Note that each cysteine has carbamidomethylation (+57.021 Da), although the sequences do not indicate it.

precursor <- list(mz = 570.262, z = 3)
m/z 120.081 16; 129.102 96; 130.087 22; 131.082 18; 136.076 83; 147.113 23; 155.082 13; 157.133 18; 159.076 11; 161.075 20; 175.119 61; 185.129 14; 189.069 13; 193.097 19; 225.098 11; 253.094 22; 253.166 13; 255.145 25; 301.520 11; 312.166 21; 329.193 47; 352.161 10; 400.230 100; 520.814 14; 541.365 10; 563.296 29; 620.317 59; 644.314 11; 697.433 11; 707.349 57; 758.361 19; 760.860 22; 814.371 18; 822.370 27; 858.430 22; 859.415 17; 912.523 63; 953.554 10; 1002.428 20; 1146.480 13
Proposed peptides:
- GMIREGNEDSGYAGPR [confident]
PTMs: none | Source protein: Stp1/IreP family PP2C-type Ser/Thr phosphatase (OGH68_18780, A0ABY6I8K0) | Location: 14-29
Marked peaks: 175.119 is y1, 329.193 is y3, 400.230 is y4, 563.296 is y5, 620.317 is y6, 707.349 is y7, 822.370 is y8, 760.860 is y14++, 189.069 is b2, 644.314 is b6, 758.361 is b7, 1002.428 is b9, 1146.480 is b11, 255.145 is y2-NH3, 312.166 is y3-NH3, 161.075 is a2, 155.082 is internal GP, 136.076 is imm. Y

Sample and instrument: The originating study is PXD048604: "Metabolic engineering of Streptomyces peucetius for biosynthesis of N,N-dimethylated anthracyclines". The sample is from Streptomyces peucetius subsp. caesius. Digested with trypsin. Instrument = Q Exactive HF; fragmentation = HCD.